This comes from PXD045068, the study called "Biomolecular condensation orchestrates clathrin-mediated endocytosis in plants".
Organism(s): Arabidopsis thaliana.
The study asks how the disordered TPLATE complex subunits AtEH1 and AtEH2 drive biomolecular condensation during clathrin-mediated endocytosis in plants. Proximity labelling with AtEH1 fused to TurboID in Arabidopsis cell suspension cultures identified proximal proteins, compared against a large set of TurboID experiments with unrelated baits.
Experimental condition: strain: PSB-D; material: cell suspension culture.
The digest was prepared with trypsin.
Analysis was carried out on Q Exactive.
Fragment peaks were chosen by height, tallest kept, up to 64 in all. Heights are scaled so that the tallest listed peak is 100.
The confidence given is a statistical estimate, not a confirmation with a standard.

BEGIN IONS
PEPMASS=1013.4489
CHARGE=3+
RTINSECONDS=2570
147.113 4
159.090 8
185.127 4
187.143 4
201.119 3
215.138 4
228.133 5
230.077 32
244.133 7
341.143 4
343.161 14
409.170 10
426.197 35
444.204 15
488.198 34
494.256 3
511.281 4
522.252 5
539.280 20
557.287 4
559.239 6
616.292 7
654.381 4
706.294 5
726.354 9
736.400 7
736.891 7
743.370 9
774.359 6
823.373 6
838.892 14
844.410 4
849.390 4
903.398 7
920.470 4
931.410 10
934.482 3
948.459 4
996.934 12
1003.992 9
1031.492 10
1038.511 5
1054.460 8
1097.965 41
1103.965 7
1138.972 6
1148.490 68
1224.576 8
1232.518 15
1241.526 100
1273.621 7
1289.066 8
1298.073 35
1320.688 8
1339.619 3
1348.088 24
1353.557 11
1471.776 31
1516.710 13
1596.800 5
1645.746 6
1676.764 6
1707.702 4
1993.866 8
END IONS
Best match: DNLTLWTSDMTDEAGDEIKEASKPDGAE (firm)
PTMs: none
Calculated monoisotopic mass: 3037.3346 Da
Intensity explained: 70%
Bonds covered: 17 of 27
Precursor neutral mass: 3037.325 Da
Interpreted peaks: W immonium 159.090; internal LT-CO 187.143; internal LT 215.138; internal NL 228.133; b2+ 230.077; internal PDGA 341.143; b3+ 343.161; b4-H2O+ 426.197; b4+ 444.204; y5+ 488.198; b5-H2O+ 539.280; b5+ 557.287; y6+ 616.292; b6-NH3+ 726.354; b6+ 743.370; y8+ 774.359; y16++ 823.373; b7+ 844.410; y9+ 903.398; y18++ 931.410; y19++ 996.934; y10+ 1031.492; y20++ 1054.460; y21++ 1097.965; y22++ 1148.490; y23-H2O++ 1232.518; y23++ 1241.526; y12+ 1273.621; y24-H2O++ 1289.066; y24++ 1298.073; y15+ 1516.710; y16+ 1645.746